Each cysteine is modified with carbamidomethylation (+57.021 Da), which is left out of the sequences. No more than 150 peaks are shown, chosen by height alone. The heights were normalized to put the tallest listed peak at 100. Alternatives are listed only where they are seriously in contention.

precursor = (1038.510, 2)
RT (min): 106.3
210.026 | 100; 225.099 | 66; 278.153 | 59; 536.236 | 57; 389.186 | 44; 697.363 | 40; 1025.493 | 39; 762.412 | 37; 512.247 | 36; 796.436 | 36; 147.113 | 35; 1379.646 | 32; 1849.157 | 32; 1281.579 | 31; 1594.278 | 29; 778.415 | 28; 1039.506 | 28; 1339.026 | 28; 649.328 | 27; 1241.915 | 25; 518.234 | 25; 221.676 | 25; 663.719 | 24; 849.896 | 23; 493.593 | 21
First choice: HSSSLGKVNDSMALIEEMK, near certain
Elemental formula: C86H146N24O31S2
Calculated mass: 2075.0027 Da
Bonds covered: 10 of 18
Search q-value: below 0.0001
Protein: Pentacotripeptide-repeat region of PRORP domain-containing protein (LtaPh_2017200, A0A640KET7)
Precursor neutral mass: 2075.005 Da
Order taken from the database: H1-S2, S3-L5, G6-K7, N9-D10, S11-A13
What each peak is:
147.113 → y1
278.153 → y2
536.236 → y4
649.328 → y5
762.412 → y6
1379.646 → y12
225.099 → b2
512.247 → b5
697.363 → b7
796.436 → b8
1025.493 → b10
389.186 → y3-H2O
518.234 → y4-H2O
778.415 → b8-H2O

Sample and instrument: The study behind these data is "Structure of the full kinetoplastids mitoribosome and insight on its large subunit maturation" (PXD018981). The study's record names Leishmania tarentolae and Trypanosoma cruzi cruzi. The proteins had been digested by trypsin. Fragmentation: HCD; instrument: Q Exactive.